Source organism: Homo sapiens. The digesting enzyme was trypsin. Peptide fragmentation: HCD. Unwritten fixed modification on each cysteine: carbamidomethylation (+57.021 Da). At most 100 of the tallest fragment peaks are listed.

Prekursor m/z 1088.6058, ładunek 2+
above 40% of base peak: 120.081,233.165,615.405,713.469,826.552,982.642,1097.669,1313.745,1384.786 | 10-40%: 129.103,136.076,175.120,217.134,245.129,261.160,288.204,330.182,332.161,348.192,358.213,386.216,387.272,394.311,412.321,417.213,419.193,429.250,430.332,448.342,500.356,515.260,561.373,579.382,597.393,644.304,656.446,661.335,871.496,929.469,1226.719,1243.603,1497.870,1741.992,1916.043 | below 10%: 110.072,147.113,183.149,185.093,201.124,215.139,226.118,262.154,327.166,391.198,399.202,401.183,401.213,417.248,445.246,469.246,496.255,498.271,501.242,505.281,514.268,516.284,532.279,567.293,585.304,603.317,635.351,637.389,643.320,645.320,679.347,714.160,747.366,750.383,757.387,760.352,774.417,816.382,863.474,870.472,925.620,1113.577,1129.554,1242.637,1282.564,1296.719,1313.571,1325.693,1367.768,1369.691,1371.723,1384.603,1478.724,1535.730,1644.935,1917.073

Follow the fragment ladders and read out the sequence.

The neutral mass calculated from the precursor m/z 1088.6058 and charge 2+ is 2175.197 Da.

The y ladder begins at 19.018 (water plus a proton) and is read from the C-terminus:
y1 175.120: +156.102 = R
y2 288.204: +113.084 = L/I
y3 387.272: +99.068 = V
y4 500.356: +113.084 = L/I
y 656.446: +156.090 = a gap that fits R, or G + V (order open)
y 713.469: +57.023 = G
y 826.552: +113.083 = L/I
y 925.620: +99.068 = V
y 982.642: +57.022 = G
y 1097.669: +115.027 = D
y 1226.719: +129.050 = E
y 1313.745: +87.026 = S
y 1384.786: +71.041 = A
y 1497.870: +113.084 = L/I
y 1644.935: +147.065 = F
y 1741.992: +97.057 = P
y 1916.043: +174.051 = tentatively S + S
MH+ exceeds the last y ion by 260.16, corresponding to a gap that fits F + L/I (order open)

b-ion series, N-terminus onward, starting at 1.007 (a proton):
b2 261.160: +260.153 = a gap that fits F + L/I (order open)
b3 348.192: +87.032 = S
b5 532.279: +184.087 = a gap that fits P + S (order open)
b6 679.347: +147.068 = F
b8 863.474: +184.127 = a gap that fits A + L/I (order open)

From b 348.192, y 1741.992 and the neutral mass: 87.03 = S

Putting the steps together: [260.153]SSPFLASEDGVLG[156.090]LVLR. This is not a full sequence. I and L are not distinguished.

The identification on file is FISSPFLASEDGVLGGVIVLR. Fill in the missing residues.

The gap of 260.153 is FI, calculated 260.152.
The gap of 156.090 is GV, calculated 156.090.
Its calculated mass is 2175.194 Da, and the precursor gives 2175.197.

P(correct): 99%
Peak identities: immonium F at 120.081, y1 at 175.120, SP internal at 185.093, IS internal at 201.124, PF-CO internal at 217.134, a2 at 233.165, PF internal at 245.129, b2 at 261.160, y2 at 288.204, b3-H2O at 330.182, SPF internal at 332.161, b3 at 348.192, PFL internal at 358.213, y3 at 387.272, b4-H2O at 417.213, SSPF internal at 419.193, PFLA internal at 429.250, SPFL internal at 445.246, y4 at 500.356, b5-H2O at 514.268, PFLAS internal at 516.284, b5 at 532.279, y6 at 656.446, b6-H2O at 661.335, b6 at 679.347, y7 at 713.469, b7-H2O at 774.417, y8 at 826.552, b8 at 863.474, y17++ at 871.496, y9 at 925.620, y10 at 982.642, y11 at 1097.669, y12 at 1226.719, y13-NH3 at 1296.719, y13 at 1313.745, y14-NH3 at 1367.768, y14 at 1384.786, y15 at 1497.870, y16 at 1644.935, y17 at 1741.992, y19 at 1916.043